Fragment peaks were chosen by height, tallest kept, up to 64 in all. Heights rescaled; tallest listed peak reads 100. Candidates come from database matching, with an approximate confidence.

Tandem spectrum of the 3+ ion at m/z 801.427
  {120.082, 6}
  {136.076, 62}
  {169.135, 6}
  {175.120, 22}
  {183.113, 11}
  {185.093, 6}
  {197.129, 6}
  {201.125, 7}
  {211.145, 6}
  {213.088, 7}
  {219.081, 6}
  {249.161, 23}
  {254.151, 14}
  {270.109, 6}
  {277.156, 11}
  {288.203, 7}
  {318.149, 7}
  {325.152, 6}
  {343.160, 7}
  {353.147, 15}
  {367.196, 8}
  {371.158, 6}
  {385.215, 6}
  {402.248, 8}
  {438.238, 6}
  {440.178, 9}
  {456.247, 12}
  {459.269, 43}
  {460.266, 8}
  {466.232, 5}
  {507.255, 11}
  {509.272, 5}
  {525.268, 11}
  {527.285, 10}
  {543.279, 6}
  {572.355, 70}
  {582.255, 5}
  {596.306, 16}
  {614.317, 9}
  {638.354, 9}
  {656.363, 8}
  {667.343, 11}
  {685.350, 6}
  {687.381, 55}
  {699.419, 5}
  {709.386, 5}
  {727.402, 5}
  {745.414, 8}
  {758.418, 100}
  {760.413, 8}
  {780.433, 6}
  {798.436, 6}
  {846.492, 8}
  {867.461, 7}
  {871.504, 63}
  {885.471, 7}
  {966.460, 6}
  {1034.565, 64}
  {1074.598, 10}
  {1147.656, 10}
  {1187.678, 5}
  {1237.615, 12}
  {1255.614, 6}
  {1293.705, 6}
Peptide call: LSAPSSLAASPDGTLYIADLGNIR
P(correct): 0.99
Mods: none
Cleavages seen: 17 of 23
Precursor neutral mass: 2401.259 Da
Order not fixed by the main ion series: L1-S2, A3-S5, P11-T14
Assigned peaks:
imm. Y: 136.076
y1: 175.120
b2-H2O: 183.113
internal PS: 185.093
b2: 201.125
internal PD: 213.088
internal LY-CO: 249.161
b3-H2O: 254.151
internal PDG: 270.109
internal LY: 277.156
y2: 288.203
internal SAPS: 343.160
internal ASPD: 371.158
y3: 402.248
b5-H2O: 438.238
b5: 456.247
y4: 459.269
y9-NH3^2: 509.272
b6-H2O: 525.268
internal PSSLAA: 527.285
b6: 543.279
y5: 572.355
b7-H2O: 638.354
b7: 656.363
y6: 687.381
b8-H2O: 709.386
b8: 727.402
y7: 758.418
b9-H2O: 780.433
b9: 798.436
b10-H2O: 867.461
y8: 871.504
b10: 885.471
y9: 1034.565
y10: 1147.656
b14-H2O: 1237.615
b14: 1255.614

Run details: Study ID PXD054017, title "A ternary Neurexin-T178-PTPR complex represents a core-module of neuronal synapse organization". Species listed for the study: Mus musculus and Rattus norvegicus. Enzymatic digestion was performed using trypsin. The peptide ions were fragmented by HCD.